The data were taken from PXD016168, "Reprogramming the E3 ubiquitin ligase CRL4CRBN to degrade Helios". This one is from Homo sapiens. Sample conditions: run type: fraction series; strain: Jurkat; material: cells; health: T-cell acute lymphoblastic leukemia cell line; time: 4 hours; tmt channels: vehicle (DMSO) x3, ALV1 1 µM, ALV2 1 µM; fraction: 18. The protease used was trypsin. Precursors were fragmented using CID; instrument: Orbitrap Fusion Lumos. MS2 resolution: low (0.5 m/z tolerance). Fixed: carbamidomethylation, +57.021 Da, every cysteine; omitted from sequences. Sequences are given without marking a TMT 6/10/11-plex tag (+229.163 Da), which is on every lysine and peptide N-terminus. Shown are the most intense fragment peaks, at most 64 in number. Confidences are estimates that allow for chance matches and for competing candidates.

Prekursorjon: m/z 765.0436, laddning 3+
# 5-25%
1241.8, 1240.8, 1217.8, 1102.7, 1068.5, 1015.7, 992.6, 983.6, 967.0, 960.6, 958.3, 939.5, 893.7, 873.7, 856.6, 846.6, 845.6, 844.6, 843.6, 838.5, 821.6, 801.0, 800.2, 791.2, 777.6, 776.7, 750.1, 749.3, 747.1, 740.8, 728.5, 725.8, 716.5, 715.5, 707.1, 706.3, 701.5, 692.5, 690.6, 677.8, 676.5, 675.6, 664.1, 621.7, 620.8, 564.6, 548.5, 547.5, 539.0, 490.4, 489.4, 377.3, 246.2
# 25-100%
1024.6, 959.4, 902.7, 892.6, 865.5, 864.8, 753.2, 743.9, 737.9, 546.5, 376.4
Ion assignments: 246.2 is y2 +AR, 838.5 is y7, 939.5 is y8 +T, 539.0 is y9 2+ +H, 701.5 is y12 2+ +PID, 690.6 is b4, 821.6 is b5 +M, 892.6 is b6 +A, 1102.7 is b8 +PI, 1217.8 is b9 +D, 677.8 is b10 2+ +H, 1024.6 is b16 2+, 692.5 is y12-H2O 2+, 843.6 is b13-H2O 2+, 1015.7 is b16-H2O 2+, 967.0 is b15 2+ or y17-H2O 2+, 893.7 is b6 iso1
Proposed peptide: LLSFMAPIDHTTM[Oxidation]NDDAR - confident
Modifications: oxidation on M13; Calculated mass: 2292.1081 Da; Precursor mass error: +0.4 ppm; Intensity explained: 24%; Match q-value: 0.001; Protein: Protein AATF (AATF, Q9NY61); Taxon: Homo sapiens; Order taken from the database: L1-F4, P7-I8, T12-D16, A17-R18